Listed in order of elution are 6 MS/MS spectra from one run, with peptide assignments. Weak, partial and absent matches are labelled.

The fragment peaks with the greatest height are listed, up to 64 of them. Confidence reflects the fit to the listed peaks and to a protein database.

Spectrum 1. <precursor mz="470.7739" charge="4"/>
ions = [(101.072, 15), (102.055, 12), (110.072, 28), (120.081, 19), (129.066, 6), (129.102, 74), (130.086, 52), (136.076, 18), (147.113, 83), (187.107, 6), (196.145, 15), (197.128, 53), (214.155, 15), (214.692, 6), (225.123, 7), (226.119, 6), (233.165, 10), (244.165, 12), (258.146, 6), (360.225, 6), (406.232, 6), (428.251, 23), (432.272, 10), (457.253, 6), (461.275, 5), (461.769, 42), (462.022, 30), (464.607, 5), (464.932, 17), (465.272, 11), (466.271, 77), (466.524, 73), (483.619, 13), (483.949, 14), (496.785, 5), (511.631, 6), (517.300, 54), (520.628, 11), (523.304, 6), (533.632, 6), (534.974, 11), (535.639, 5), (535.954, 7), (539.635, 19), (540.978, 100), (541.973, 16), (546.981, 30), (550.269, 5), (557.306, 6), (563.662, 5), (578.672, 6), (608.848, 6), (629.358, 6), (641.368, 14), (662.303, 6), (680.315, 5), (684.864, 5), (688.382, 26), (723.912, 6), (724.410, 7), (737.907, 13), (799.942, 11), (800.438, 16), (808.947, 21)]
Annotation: none
Sequence: no confident match

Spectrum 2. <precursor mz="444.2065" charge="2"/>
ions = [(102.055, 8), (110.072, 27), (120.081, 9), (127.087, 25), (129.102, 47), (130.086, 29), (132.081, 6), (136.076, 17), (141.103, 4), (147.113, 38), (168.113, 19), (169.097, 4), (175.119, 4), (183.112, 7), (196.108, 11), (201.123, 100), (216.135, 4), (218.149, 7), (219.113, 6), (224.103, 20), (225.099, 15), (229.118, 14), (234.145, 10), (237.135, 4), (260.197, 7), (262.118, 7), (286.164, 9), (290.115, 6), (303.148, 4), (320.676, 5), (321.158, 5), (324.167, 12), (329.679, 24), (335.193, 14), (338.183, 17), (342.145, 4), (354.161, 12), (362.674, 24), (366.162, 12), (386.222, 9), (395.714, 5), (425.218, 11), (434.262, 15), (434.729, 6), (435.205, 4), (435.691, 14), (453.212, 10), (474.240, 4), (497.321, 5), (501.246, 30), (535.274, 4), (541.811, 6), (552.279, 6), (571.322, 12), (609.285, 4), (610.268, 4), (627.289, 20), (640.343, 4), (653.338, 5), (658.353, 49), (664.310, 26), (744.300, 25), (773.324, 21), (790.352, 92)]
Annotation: none
Sequence: no peptide assigned

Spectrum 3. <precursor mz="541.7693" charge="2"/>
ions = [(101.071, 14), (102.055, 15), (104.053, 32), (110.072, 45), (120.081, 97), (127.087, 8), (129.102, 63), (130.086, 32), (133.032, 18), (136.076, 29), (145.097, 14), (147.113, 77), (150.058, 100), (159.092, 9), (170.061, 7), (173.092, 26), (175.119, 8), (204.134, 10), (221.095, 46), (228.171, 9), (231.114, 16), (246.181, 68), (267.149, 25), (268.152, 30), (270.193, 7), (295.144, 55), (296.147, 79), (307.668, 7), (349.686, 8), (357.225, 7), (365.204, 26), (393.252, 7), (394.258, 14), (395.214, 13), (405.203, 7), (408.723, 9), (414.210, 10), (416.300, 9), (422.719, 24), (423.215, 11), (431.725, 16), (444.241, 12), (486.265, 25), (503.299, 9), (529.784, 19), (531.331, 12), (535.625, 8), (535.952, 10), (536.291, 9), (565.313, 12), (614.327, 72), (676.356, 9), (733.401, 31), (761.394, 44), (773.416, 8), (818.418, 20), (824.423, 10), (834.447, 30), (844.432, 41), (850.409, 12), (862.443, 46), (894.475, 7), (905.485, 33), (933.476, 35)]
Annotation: none
Sequence: no reliable match

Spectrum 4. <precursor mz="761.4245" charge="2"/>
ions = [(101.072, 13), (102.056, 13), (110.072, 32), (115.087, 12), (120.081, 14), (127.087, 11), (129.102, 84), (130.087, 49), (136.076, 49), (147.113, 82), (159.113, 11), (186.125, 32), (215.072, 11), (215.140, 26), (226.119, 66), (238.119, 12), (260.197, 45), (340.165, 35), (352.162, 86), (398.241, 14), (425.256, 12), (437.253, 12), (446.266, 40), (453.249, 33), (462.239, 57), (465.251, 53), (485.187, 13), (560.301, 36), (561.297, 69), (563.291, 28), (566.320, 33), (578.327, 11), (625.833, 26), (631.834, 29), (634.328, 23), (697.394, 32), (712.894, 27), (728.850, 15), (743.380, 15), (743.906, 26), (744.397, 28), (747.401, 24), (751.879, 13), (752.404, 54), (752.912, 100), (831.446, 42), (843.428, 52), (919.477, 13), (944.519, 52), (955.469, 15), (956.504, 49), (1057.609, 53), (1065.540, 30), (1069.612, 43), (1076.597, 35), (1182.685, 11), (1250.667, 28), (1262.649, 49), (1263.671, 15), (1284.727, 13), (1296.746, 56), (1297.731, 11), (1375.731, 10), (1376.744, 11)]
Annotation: none
Sequence: no confident match

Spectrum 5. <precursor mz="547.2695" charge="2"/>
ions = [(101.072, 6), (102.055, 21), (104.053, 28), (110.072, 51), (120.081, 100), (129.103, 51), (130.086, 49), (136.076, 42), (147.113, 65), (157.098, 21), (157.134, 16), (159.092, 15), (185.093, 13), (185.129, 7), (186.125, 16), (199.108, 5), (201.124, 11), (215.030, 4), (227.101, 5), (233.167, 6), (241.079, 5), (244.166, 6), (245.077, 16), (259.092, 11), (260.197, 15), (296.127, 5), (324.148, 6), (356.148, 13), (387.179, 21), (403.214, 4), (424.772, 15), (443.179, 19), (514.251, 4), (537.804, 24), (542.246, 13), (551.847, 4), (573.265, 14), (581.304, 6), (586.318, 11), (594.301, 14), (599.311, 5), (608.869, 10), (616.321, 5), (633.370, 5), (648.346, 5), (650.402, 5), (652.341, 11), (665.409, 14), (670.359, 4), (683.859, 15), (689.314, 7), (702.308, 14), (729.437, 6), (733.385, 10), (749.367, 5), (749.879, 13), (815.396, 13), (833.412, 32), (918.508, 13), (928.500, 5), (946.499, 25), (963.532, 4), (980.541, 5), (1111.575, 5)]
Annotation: none
Sequence: unknown

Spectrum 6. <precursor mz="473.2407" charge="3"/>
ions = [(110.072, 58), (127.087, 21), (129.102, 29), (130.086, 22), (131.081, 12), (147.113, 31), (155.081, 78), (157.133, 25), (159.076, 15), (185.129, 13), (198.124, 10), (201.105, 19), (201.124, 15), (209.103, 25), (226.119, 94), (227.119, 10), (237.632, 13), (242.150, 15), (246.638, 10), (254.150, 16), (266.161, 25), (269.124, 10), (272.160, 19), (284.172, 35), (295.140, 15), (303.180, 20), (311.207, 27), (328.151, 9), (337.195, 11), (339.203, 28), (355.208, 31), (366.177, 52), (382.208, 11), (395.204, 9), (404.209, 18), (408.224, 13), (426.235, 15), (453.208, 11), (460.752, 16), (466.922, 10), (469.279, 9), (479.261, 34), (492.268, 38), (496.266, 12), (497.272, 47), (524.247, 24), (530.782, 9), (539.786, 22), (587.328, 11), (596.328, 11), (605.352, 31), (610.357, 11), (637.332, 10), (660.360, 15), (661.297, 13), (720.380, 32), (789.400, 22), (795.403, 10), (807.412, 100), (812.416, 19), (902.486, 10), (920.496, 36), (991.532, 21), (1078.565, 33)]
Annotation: none
Sequence: no reliable match

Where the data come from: The biological source of the sample is Mus musculus. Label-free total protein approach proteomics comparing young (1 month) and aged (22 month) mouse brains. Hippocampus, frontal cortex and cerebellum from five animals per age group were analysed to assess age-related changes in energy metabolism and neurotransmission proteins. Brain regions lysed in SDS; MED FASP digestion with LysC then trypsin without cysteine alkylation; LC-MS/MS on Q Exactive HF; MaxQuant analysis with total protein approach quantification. Experimental condition: strain: C57BL/10J; extract: SDS lysate, MED FASP LysC and trypsin digest. The protease used was trypsin. Peptides were fragmented with HCD and the spectra were recorded on Q Exactive HF.